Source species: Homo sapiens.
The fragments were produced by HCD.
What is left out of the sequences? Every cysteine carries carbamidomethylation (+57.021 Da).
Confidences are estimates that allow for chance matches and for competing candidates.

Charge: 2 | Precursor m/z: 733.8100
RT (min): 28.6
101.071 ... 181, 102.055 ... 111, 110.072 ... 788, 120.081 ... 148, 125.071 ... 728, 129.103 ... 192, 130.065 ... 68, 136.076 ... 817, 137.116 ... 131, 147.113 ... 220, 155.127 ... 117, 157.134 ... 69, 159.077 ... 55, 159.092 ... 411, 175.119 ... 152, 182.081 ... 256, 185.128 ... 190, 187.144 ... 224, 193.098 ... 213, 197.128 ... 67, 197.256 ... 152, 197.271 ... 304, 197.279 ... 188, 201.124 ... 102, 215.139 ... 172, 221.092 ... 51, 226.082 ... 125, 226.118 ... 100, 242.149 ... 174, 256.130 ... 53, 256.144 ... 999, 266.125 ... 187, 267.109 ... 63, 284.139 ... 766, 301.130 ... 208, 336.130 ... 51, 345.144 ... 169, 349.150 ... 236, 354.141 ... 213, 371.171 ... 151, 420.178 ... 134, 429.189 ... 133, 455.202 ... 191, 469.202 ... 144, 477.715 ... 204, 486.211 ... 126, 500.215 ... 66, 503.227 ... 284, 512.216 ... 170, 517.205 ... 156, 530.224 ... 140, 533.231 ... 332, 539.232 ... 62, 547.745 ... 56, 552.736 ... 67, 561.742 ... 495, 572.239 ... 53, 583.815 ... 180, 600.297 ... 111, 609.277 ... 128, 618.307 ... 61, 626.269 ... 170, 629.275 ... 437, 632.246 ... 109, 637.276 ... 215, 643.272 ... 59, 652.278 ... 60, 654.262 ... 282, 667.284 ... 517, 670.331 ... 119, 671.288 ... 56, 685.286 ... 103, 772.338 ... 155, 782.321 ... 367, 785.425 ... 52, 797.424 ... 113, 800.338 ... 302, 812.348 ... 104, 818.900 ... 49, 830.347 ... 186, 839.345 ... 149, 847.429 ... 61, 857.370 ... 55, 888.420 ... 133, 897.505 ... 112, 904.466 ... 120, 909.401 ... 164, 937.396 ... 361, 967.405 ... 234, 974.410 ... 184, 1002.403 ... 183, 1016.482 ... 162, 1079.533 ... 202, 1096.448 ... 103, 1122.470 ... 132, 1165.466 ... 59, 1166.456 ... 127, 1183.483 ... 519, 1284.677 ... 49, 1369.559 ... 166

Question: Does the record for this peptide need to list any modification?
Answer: Yes, specifically deamidation on Q4.

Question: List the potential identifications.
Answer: PWSQ[Deamidated]HYHQGYY
Match probability: 99%

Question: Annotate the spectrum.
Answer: 101.071 [imm Q] | 110.072 [imm H] | 136.076 [imm Y] | 159.092 [imm W] | 182.081 [y1] | 193.098 [GY-28 internal] | 221.092 [GY internal] | 256.144 [a2] | 266.125 [HQ internal] | 267.109 [Q[Deamidated]H internal] | 284.139 [b2] | 301.130 [HY internal] | 336.130 [SQ[Deamidated]H-18 internal] | 345.144 [y2] | 349.150 [QGY internal] | 354.141 [SQ[Deamidated]H internal] | 371.171 [b3] | 429.189 [YHQ internal] | 469.202 [b7^2] | 486.211 [YHQG internal] | 500.215 [b4] | 512.216 [y4-18] | 517.205 [SQ[Deamidated]HY internal] | 530.224 [y4] | 533.231 [b8^2] | 552.736 [b9-18^2] | 561.742 [b9^2] | 609.277 [a5] | 637.276 [b5] | 643.272 [b10^2] | 667.284 [y5] | 685.286 [y10^2] | 772.338 [a6] | 782.321 [b6-18] | 800.338 [b6] | 830.347 [y6] | 909.401 [a7] | 937.396 [b7] | 967.405 [y7] | 1096.448 [y8] | 1122.470 [b9] | 1165.466 [y9-18] | 1166.456 [y9-17] | 1183.483 [y9] | 1369.559 [y10]

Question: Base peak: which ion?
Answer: m/z: 256.144 | Ion: a2 | Description: the first 2 residues (PW), charge 1+, minus CO

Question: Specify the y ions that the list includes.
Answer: y1, y2, y4, y5, y6, y7, y8, y9 and y10.

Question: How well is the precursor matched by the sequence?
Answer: Calculation gives m/z 733.8098, hence an error of +0.2 ppm.

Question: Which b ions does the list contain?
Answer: b2, b3, b4, b5, b6, b7, b8, b9 and b10.